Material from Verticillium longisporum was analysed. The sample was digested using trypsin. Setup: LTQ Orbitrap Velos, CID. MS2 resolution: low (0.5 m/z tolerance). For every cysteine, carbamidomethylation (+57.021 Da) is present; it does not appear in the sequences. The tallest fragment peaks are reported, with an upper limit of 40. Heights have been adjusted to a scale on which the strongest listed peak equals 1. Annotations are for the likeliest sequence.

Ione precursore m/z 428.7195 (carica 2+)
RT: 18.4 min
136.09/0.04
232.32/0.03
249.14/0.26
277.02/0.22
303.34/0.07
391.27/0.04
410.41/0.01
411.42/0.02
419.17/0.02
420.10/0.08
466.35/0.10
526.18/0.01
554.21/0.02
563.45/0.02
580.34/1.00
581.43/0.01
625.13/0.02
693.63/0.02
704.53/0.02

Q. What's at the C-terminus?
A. Residue: arginine (R).

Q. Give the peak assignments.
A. 232.32 -> y2; 303.34 -> y3; 466.35 -> y4; 580.34 -> y5; 277.02 -> b2; 391.27 -> b3; 554.21 -> b4; 625.13 -> b5; 249.14 -> a2; 581.43 -> y5 13C

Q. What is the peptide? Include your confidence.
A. YINYAGR 99%

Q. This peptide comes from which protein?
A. FAD-binding PCMH-type domain-containing protein (BN1723_013091, A0A0G4LNV3), residues 735 to 741; the same sequence is also encoded elsewhere (other genes: 2).

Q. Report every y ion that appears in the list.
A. y2, y3, y4 and y5.